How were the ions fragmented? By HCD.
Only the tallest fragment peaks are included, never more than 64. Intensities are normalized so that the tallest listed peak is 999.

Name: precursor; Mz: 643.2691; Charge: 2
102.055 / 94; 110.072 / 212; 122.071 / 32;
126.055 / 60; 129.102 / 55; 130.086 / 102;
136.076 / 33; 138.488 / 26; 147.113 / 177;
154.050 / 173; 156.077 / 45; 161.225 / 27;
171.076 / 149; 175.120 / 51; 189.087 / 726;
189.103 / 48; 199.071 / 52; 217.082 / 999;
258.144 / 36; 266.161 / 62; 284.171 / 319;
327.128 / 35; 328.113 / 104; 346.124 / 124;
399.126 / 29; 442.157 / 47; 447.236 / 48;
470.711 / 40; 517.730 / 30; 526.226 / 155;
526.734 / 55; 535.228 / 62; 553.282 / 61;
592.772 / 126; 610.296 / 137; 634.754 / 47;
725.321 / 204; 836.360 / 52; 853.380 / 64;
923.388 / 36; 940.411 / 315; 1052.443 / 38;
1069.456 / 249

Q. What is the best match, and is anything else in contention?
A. {"SEESQDYYHK": 0.99}

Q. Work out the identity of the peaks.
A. 147.113 y1, 284.171 y2, 447.236 y3, 610.296 y4, 725.321 y5, 853.380 y6, 940.411 y7, 470.711 y7(2+), 1069.456 y8, 535.228 y8(2+), 217.082 b2, 346.124 b3, 129.102 y1-H2O, 130.086 y1-NH3, 266.161 y2-H2O, 836.360 y6-NH3, 923.388 y7-NH3, 1052.443 y8-NH3, 526.226 y8-H2O(2+), 199.071 b2-H2O, 328.113 b3-H2O, 189.087 a2, 634.754 precursor-NH3(2+), 442.157 int DYY, 102.055 imm. E, 110.072 imm. H, 136.076 imm. Y

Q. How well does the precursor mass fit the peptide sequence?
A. -1.7 ppm, based on a calculated m/z of 643.2702.

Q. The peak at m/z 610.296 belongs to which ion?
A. m/z 610.296 is labelled y4, which refers to the last 4 residues (YYHK), charge 1+.

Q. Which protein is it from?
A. E1A-binding protein p400 (EP400, Q96L91), residues 1282 to 1291.